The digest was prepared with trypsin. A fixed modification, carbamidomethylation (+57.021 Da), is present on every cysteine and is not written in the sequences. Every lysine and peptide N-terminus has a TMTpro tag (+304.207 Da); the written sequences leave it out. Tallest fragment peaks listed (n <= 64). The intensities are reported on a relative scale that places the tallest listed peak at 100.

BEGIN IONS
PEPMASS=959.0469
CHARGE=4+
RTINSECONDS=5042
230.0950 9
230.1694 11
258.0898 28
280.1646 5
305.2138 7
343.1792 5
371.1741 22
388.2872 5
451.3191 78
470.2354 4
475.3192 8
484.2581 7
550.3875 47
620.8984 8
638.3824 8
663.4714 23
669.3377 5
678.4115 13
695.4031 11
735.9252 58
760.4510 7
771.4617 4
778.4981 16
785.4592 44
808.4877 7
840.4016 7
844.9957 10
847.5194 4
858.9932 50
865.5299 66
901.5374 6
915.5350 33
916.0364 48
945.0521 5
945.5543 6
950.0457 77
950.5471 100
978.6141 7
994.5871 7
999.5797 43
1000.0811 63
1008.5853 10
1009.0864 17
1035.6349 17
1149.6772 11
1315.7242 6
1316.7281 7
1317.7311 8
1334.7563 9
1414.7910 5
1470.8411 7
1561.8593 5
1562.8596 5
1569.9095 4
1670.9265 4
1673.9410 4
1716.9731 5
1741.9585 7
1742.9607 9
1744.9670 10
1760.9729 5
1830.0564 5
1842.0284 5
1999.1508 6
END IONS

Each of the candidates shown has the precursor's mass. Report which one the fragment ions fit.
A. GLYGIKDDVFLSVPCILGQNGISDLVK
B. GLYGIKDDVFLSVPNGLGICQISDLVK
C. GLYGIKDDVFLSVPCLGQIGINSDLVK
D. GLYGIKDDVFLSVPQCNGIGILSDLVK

GLYGIKDDVFLSVPCILGQNGISDLVK, choice A.

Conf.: 99%
Peak assignments: 230.0950: PC-28 internal, 258.0898: PC internal, 305.2138: tag ion, 371.1741: PCI internal, 451.3191: y1, 475.3192: b2, 484.2581: PCIL internal, 550.3875: y2, 620.8984: b6^2+, 638.3824: b3, 663.4714: y3, 669.3377: PCILGQ internal, 678.4115: b7^2+, 695.4031: b4, 735.9252: b8^2+, 778.4981: y4, 785.4592: b9^2+, 808.4877: b5, 847.5194: y5-18, 858.9932: b10^2+, 865.5299: y5, 915.5350: b11^2+, 916.0364: b11^2+ isotope, 950.0457: b12-18^2+, 950.5471: b12-18^2+ isotope, 978.6141: y6, 999.5797: b13-18^2+, 1000.0811: b13-17^2+, 1008.5853: b13^2+, 1009.0864: b13^2+ isotope, 1035.6349: y7, 1149.6772: y8, 1317.7311: y10-17, 1334.7563: y10, 1470.8411: b8, 1569.9095: b9, 1670.9265: y25-18^2+, 1716.9731: b10, 1830.0564: b11, 1999.1508: b13-17